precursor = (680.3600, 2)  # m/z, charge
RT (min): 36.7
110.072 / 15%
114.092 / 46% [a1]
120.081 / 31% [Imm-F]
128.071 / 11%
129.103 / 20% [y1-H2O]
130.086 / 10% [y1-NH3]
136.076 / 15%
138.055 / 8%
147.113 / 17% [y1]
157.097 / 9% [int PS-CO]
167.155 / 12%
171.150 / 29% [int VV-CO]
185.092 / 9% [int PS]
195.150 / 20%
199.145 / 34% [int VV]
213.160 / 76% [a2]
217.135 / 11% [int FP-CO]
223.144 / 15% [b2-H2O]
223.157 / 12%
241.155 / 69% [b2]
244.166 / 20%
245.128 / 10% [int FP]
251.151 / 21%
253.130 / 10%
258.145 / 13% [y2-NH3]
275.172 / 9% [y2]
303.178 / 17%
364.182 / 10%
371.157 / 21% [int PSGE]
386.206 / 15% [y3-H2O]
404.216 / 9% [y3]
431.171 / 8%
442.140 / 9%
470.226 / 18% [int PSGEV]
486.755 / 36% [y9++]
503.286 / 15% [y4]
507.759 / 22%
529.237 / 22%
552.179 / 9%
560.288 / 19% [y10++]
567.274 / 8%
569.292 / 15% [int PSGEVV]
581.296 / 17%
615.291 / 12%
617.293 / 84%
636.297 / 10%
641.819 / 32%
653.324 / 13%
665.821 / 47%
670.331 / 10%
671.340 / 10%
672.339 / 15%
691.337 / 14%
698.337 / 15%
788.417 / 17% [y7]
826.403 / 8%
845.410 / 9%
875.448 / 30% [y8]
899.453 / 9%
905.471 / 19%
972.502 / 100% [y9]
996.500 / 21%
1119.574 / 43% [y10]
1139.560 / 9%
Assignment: [Acetyl]-VVFPSGEVVEQK
Match probability: 90%
Mods: acetylation on the N-terminus
Calculated mass: 1358.7082 Da
Precursor error: -2.0 ppm
Bonds covered: 8 of 11
From protein: rRNA methyltransferase 3, mitochondrial (MRM3, Q9HC36)
Order taken from the database: V1-V2, G6-V8

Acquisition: Sample from Homo sapiens. Peptides were generated by digestion with trypsin. Fragmentation mode: HCD.